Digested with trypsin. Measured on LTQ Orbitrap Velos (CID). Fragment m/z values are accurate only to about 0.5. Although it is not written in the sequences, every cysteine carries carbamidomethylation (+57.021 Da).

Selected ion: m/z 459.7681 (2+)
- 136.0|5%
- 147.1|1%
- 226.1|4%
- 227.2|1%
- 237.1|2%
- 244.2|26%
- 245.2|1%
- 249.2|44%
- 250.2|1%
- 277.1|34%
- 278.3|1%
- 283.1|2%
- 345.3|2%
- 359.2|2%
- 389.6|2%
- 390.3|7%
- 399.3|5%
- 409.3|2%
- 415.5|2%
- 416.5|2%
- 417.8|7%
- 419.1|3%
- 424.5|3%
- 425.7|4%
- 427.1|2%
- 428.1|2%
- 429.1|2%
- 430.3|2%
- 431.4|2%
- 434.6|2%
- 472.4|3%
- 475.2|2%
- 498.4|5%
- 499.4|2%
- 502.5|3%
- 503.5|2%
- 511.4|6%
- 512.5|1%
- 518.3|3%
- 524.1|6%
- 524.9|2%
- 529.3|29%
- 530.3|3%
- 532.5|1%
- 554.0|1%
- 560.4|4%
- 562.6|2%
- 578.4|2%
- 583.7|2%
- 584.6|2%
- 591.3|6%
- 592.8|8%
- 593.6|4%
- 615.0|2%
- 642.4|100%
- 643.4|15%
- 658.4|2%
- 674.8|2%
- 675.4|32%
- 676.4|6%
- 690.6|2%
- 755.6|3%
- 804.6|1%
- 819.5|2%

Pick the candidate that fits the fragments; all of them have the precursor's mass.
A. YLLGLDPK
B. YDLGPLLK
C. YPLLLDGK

A: YLLGLDPK. Matched fragment ions of the b and y series: 12 for A, 2 for B and 3 for C.

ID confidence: almost certain, 99%
Annotated peaks:
m/z 226.1: y2-H2O+
m/z 244.2: y2+
m/z 249.2: a2+
m/z 277.1: b2+
m/z 359.2: y3+
m/z 390.3: b3+
m/z 472.4: y4+
m/z 511.4: y5-H2O+
m/z 512.5: y5-H2O+ iso1
m/z 529.3: y5+
m/z 530.3: y5+ iso1
m/z 560.4: b5+
m/z 642.4: y6+
m/z 643.4: y6+ iso1
m/z 675.4: b6+
m/z 676.4: b6+ iso1
m/z 755.6: y7+